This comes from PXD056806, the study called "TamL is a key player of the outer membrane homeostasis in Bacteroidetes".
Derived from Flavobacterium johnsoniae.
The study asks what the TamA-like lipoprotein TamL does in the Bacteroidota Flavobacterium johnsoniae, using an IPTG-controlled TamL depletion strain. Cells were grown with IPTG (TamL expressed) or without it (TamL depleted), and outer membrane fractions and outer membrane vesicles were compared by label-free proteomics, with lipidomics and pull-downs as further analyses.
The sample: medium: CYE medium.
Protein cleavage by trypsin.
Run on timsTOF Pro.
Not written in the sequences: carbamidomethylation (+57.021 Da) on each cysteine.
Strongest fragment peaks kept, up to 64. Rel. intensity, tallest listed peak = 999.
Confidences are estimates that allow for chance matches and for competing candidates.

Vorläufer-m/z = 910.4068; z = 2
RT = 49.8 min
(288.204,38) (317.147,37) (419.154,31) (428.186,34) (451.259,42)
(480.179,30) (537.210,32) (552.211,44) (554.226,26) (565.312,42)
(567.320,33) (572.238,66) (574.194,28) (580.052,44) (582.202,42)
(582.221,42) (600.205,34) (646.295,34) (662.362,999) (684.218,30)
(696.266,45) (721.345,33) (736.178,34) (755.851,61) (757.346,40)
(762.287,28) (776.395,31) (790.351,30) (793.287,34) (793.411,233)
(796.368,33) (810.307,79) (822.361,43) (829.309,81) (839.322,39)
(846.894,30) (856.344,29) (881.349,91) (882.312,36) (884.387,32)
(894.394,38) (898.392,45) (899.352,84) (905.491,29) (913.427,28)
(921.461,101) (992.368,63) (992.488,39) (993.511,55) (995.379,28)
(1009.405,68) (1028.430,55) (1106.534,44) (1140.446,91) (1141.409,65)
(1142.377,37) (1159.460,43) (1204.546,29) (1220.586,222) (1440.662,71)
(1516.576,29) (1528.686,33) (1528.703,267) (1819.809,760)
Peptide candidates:
  EYSGYNNAQMPNYIR | high, 99%
Mods: none | Calculated mass: 1818.7995 Da | Mass error: -0.3 ppm | Matched intensity: 65% | Bonds covered: 10 of 14 | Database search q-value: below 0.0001 | From protein: TonB-dependent Receptor Plug Domain (SAMN05444388_101216, A0A1M5G1Z3) | Protein positions: 672-686
Labelled peaks:
(288.204,38) [y2] (317.147,37) [unknown] (419.154,31) [b4-H2O] (428.186,34) [internal NNAQ] (451.259,42) [y3]
(480.179,30) [unknown] (537.210,32) [unknown] (552.211,44) [unknown] (554.226,26) [unknown] (565.312,42) [y4]
(567.320,33) [unknown] (572.238,66) [unknown] (574.194,28) [unknown] (580.052,44) [unknown] (582.202,42) [unknown]
(582.221,42) [b5-H2O] (600.205,34) [unknown] (646.295,34) [unknown] (662.362,999) [y5] (684.218,30) [unknown]
(696.266,45) [b6-H2O] (721.345,33) [unknown] (736.178,34) [unknown] (755.851,61) [y13-NH3++] (757.346,40) [unknown]
(762.287,28) [unknown] (776.395,31) [unknown] (790.351,30) [unknown] (793.287,34) [unknown] (793.411,233) [y6]
(796.368,33) [unknown] (810.307,79) [b7-H2O] (822.361,43) [unknown] (829.309,81) [unknown] (839.322,39) [unknown]
(846.894,30) [unknown] (856.344,29) [unknown] (881.349,91) [b8-H2O] (882.312,36) [b8-NH3] (884.387,32) [unknown]
(894.394,38) [unknown] (898.392,45) [unknown] (899.352,84) [b8] (905.491,29) [unknown] (913.427,28) [unknown]
(921.461,101) [y7] (992.368,63) [unknown] (992.488,39) [y8] (993.511,55) [unknown] (995.379,28) [unknown]
(1009.405,68) [b9-H2O] (1028.430,55) [unknown] (1106.534,44) [y9] (1140.446,91) [b10-H2O] (1141.409,65) [b10-NH3]
(1142.377,37) [unknown] (1159.460,43) [unknown] (1204.546,29) [unknown] (1220.586,222) [y10] (1440.662,71) [y12]
(1516.576,29) [unknown] (1528.686,33) [unknown] (1528.703,267) [unknown] (1819.809,760) [parent]